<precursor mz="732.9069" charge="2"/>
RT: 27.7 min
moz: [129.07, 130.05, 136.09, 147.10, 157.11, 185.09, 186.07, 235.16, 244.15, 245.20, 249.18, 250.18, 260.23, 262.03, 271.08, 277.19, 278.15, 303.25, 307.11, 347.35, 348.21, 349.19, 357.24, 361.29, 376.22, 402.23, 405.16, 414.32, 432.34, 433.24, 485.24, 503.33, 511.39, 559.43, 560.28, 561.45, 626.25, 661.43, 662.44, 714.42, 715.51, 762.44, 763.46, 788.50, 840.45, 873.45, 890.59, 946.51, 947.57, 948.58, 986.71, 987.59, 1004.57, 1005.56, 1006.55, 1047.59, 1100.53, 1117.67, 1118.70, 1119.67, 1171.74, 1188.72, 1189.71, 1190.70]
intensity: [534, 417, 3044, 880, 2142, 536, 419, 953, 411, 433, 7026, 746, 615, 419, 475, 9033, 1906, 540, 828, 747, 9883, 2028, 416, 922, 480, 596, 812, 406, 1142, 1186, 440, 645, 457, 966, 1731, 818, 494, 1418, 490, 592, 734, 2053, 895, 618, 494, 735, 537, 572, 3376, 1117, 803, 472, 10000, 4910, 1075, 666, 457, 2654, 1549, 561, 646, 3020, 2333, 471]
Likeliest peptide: IYAIGGQTTGAATLK - confident
Calculated mass: 1463.7984 Da | Precursor mass error: +0.6 ppm | Share of listed intensity explained: 75% | Protein match: Kelch repeat protein (Ccel_0108, B8I4E2) | Organism: Ruminiclostridium cellulolyticum | Cleavage: one end was not made by the enzyme
Annotated peaks: 129.07 is y1-H2O, 136.09 is immonium Y, 147.10 is y1, 249.18 is a2, 260.23 is y2, 277.19 is b2, 348.21 is b3, 361.29 is y3, 414.32 is y4-H2O, 432.34 is y4, 433.24 is a4, 503.33 is y5, 559.43 is y12^2, 560.28 is y6, 561.45 is y6+i, 661.43 is y7, 662.44 is y7+i, 762.44 is y8, 763.46 is y8+i, 873.45 is y9-NH3, 890.59 is y9, 947.57 is y10, 948.58 is y10+i, 1004.57 is y11, 1005.56 is y11+i, 1117.67 is y12, 1118.70 is y12+i, 1171.74 is y13-NH3, 1188.72 is y13, 1189.71 is y13+i

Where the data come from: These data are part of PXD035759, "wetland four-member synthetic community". Sample details: organism: Ruminiclostridium cellulolyticum + Desulfovibrio vulgaris + Methanospirillum hungatei + Methanosaeta concilii; strain: H10 + Hildenborough + JF-1 + GP6; material: cells (quad-culture cell pellet); medium: modified VM medium with 10 g/L cellulose. Cleavage enzyme: trypsin. The spectra come from LTQ Orbitrap Elite, and fragmentation was by HCD. MS2 resolution: low (0.5 m/z tolerance).